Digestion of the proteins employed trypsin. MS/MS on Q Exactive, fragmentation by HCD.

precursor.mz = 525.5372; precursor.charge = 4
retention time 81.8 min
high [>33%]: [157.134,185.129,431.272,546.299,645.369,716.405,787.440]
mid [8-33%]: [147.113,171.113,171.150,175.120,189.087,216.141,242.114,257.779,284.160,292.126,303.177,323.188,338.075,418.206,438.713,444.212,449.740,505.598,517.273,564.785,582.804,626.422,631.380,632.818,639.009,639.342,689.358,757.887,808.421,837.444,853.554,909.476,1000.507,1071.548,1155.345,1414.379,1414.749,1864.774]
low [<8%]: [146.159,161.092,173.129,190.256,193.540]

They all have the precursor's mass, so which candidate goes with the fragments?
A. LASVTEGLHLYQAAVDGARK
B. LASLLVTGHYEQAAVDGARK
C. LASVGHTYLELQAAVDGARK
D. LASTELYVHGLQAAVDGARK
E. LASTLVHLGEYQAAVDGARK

Choose E, LASTLVHLGEYQAAVDGARK.

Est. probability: 99%
Assigned peaks: 147.113 y1 | 157.134 a2 | 161.092 internal-ST-CO | 171.113 internal-LG | 185.129 b2 | 189.087 internal-ST | 216.141 y4++ | 323.188 y6++ | 431.272 y4 | 449.740 y9-NH3++ | 505.598 y14+++ | 546.299 y5 | 632.818 y12++ | 639.009 y18+++ | 639.342 y18+++ iso1 | 645.369 y6 | 689.358 y13++ | 716.405 y7 | 757.887 y14++ | 787.440 y8